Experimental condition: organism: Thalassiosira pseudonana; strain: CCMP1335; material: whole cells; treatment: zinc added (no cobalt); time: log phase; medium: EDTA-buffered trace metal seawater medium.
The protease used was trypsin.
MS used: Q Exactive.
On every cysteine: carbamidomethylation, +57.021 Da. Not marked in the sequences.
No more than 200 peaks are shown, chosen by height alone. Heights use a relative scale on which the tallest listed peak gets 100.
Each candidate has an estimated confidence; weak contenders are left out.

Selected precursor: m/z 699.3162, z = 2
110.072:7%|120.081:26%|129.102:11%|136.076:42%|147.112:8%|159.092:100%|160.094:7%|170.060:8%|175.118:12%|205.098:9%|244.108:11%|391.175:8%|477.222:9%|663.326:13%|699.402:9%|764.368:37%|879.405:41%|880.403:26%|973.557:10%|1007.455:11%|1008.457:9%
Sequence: FGWQDTSVCAAR
Match probability: 0.99
PTMs: only the fixed ones
Mass error: -1.1 ppm
Peak assignments:
mz,ion
175.12,y1
477.22,y4
663.33,y6
764.37,y7
879.41,y8
1007.46,y9
205.10,b2
391.18,b3
244.11,GW internal
120.08,imm. F
159.09,imm. W
160.09,imm. W M+1
880.40,y8 M+1
1008.46,y9 M+1